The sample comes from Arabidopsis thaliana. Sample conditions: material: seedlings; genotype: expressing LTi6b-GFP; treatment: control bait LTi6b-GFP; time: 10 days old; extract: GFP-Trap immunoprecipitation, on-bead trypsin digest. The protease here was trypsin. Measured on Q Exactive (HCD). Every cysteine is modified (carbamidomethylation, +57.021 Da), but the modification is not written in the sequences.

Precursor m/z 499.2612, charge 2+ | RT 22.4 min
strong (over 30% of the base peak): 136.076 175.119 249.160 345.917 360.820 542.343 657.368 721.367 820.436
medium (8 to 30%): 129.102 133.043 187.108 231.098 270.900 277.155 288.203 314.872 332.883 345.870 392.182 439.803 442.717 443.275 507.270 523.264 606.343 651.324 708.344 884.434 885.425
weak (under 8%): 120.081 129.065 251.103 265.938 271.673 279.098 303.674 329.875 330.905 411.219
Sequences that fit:
1. IYDVGM(+15.99)KR 99%
PTMs: oxidation on M6; Explained intensity: 57%; Bonds covered: 5 of 7; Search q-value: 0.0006; Residues the ladder does not order: G5-K7
Assigned peaks:
ion	m/z
y1	175.12
y4	507.27
y5	606.34
y5^2	303.67
y6	721.37
y7	884.43
y7^2	442.72
b2	277.16
b3	392.18
y4-64	443.28
y5-64	542.34
y5-64^2	271.67
y6-64	657.37
y7-64	820.44
a2	249.16
immonium Y	136.08